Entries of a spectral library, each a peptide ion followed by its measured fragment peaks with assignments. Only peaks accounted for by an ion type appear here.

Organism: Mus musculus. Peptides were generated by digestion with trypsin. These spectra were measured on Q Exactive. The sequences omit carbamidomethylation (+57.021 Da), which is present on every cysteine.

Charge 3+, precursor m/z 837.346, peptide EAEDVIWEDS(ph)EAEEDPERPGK
129.102, 0.083 [y1-H2O]
147.112, 0.061 [y1]
155.081, 0.192 [int(PG)]
159.091, 0.106 [W immonium]
173.092, 0.191 [a2]
183.076, 0.233 [b2-H2O]
187.107, 0.091 [y2-NH3]
201.086, 0.146 [b2]
215.103, 0.053 [int(DV)]
227.066, 0.076 [int(ED-H2O)]
245.076, 0.261 [int(ED)]
272.175, 0.085 [int(IW-CO)]
300.172, 0.061 [int(IW)]
301.187, 0.228 [y3]
312.118, 0.166 [b3-H2O]
316.111, 0.046 [int(AED)]
342.194, 0.057 [y6^2]
344.145, 0.055 [int(EDV)]
383.201, 0.089 [int(PER)]
415.182, 0.045 [int(AEDV)]
427.145, 0.563 [b4-H2O]
431.156, 0.043 [int(WED)]
445.155, 0.078 [b4]
457.288, 0.128 [y4]
516.233, 0.056 [a5]
526.213, 0.172 [b5-H2O]
544.225, 0.056 [b5]
665.369, 0.042 [y6-H2O]
683.381, 1.000 [y6]
720.816, 0.074 [y13-H3PO4^2]
785.333, 0.057 [y14-H3PO4^2]
798.407, 0.155 [y7]
878.377, 0.120 [y15-H3PO4^2]
1056.497, 0.115 [y9]
1127.532, 0.105 [y10]
1440.623, 0.099 [y13-H3PO4]
1569.669, 0.058 [y14-H3PO4]
How sure: 99%

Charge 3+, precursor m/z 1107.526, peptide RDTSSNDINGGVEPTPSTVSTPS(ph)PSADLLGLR
129.101, 0.109 [int(GV-CO)]
157.096, 0.125 [int(GV)]
171.112, 0.191 [int(LG)]
175.118, 0.301 [y1]
181.096, 0.122 [int(PT-H2O)]
199.106, 0.268 [int(PT)]
201.122, 0.121 [int(TV)]
229.092, 0.056 [int(NGG)]
265.058, 0.130 [int(PS(ph))]
268.127, 0.335 [int(GVE-H2O)]
286.139, 0.179 [int(GVE)]
343.161, 0.058 [int(NDI)]
345.222, 0.283 [y3]
385.209, 0.166 [int(PSTV)]
458.308, 0.151 [y4]
554.311, 0.059 [y11-H3PO4^2]
559.245, 0.085 [b11^2]
571.389, 0.438 [y5]
603.301, 0.169 [y11^2]
661.287, 0.061 [b6]
686.415, 0.218 [y6]
757.457, 0.124 [y7]
776.310, 0.571 [b7]
889.391, 0.274 [b8]
941.537, 0.876 [y9]
1003.439, 0.232 [b9]
1010.556, 0.107 [y10-H3PO4]
1058.496, 0.055 [b21^2]
1060.470, 0.126 [b10]
1117.485, 0.292 [b11]
1188.549, 0.283 [y11-NH3]
1205.586, 0.292 [y11]
1208.664, 0.120 [y12-H3PO4]
1216.542, 0.388 [b12]
1295.689, 0.374 [y13-H3PO4]
1328.583, 0.127 [b13-NH3]
1345.590, 1.000 [b13]
1393.683, 0.124 [y13]
1525.691, 0.137 [b15-H2O]
1543.685, 0.361 [b15]
How sure: 98%